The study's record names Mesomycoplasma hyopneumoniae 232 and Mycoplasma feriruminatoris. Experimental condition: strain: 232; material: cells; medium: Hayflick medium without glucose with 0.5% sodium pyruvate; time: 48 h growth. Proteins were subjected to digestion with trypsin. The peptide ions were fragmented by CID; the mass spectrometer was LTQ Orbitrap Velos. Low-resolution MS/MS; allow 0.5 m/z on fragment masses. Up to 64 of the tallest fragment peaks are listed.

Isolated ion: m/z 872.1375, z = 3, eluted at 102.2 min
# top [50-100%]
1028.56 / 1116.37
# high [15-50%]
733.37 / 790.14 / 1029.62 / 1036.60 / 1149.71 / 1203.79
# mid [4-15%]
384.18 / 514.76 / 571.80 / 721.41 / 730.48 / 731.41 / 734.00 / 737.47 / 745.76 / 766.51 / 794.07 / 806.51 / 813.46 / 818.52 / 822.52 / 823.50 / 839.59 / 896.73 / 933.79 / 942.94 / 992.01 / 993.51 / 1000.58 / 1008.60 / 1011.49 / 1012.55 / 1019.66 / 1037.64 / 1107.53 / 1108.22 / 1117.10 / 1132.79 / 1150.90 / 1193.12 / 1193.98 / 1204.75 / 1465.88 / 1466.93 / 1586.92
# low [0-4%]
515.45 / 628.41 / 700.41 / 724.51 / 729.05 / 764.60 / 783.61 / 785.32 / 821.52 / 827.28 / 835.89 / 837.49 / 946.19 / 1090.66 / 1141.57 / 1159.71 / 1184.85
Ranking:
- GNVIPENVNVLPINIPIGTQFSHAA | 0.90
Modified residues: none | Molecular formula: C118H188N32O35 | Calculated monoisotopic mass: 2613.3915 Da | Precursor error: -0.3 ppm | Share of listed intensity explained: 66% | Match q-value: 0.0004 | Protein's organism: Mesomycoplasma hyopneumoniae | Specificity: one end was not made by the enzyme
Interpreted peaks: y8 (818.52), y10 (1028.56), y10++ (514.76), y11 (1141.57), y12++ (628.41), y14 (1465.88), y14++ (733.37), y15++ (790.14), y16++ (839.59), y17++ (896.73), y18++ (946.19), y21++ (1116.37), b4 (384.18), b8 (823.50), b10 (1036.60), b11 (1149.71), b14++ (737.47), b15 (1586.92), b15++ (794.07), b8-NH3 (806.51), b10-NH3 (1019.66), a10 (1008.60), y10 M+1 (1029.62), b10 M+1 (1037.64), b11 M+1 (1150.90), y14 M+1 (1466.93)